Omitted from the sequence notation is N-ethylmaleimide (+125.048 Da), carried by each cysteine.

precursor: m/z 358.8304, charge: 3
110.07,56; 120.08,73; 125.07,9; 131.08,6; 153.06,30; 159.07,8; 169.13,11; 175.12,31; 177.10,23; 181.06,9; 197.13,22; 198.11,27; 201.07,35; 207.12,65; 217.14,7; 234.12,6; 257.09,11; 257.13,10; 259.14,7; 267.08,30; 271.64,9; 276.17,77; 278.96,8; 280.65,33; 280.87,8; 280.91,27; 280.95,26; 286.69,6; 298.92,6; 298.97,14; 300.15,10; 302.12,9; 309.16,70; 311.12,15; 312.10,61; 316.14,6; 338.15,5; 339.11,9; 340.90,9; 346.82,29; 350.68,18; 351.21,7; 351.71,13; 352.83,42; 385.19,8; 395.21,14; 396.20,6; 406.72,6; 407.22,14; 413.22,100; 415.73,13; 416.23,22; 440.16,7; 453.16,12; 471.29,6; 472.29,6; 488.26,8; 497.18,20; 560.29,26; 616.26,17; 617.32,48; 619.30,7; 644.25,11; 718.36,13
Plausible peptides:
#1 QCTGFHTR, very high, 99%
Modifications: only the fixed ones; Monoisotopic mass: 1073.4713 Da; Precursor error: -1.8 ppm; Bond coverage: 7 of 7; Precursor neutral mass: 1073.469 Da; Cleavage: one end was not made by the enzyme
Annotation:
175.12	y1
276.17	y2
413.22	y3
207.12	y3^2+
560.29	y4
280.65	y4^2+
617.32	y5
309.16	y5^2+
718.36	y6
316.14	y7^3+
259.14	y2-NH3
395.21	y3-H2O
396.20	y3-NH3
198.11	y3-H2O^2+
271.64	y4-H2O^2+
300.15	y5-H2O^2+
350.68	y6-H2O^2+
339.11	b2-H2O
440.16	b3-H2O
497.18	b4-H2O
644.25	b5-H2O
352.83	parent-H2O^3+
131.08	internal-TG-CO
159.07	internal-TG
110.07	immonium H
120.08	immonium F

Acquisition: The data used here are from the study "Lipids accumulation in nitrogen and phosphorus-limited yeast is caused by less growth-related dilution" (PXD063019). The study covers Yarrowia lipolytica and Rhodotorula toruloides. Recorded for this sample: strain: IFO0880; material: cells; method: label-free data-dependent acquisition, Orbitrap Fusion Lumos. The protein sample was treated with trypsin for digestion. Note that fragmentation was by HCD.